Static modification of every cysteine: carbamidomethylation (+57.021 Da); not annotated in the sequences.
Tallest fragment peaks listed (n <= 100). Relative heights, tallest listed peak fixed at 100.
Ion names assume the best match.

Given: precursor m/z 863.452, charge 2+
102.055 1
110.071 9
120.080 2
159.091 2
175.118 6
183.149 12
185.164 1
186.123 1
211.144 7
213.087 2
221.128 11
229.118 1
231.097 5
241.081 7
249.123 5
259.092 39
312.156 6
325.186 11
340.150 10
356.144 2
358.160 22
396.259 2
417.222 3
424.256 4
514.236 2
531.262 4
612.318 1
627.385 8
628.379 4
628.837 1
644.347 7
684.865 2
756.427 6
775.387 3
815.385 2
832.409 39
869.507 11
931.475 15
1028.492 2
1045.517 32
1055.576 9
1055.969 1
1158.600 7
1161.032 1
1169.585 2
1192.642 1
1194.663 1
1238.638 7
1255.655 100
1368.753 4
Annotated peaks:
  175.118 y1
  417.222 y4
  531.262 y5
  644.347 y6
  775.387 y7
  832.409 y8
  931.475 y9
  1045.517 y10
  1158.600 y11
  1255.655 y12
  259.092 b2
  358.160 b3
  514.236 y5-NH3
  815.385 y8-NH3
  1028.492 y10-NH3
  1238.638 y12-NH3
  241.081 b2-H2O
  340.150 b3-H2O
  102.055 a1
  231.097 a2
  183.149 int LP-CO
  211.144 int LP
  229.118 int EV
  325.186 int PIN
  424.256 int PINV
  612.318 int PINVGM
Ranked matches: {"EEVLPINVGMLNGGQR": "99%"}
Calculated mass: 1724.8880 Da; Bonds covered: 12 of 15; Stretches of unproven order: G13-Q15

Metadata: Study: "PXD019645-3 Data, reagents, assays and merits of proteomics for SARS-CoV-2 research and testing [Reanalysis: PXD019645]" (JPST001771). Sample details: material: cells. Digestion was done with trypsin. Mass spectrometer used: Orbitrap Fusion Lumos.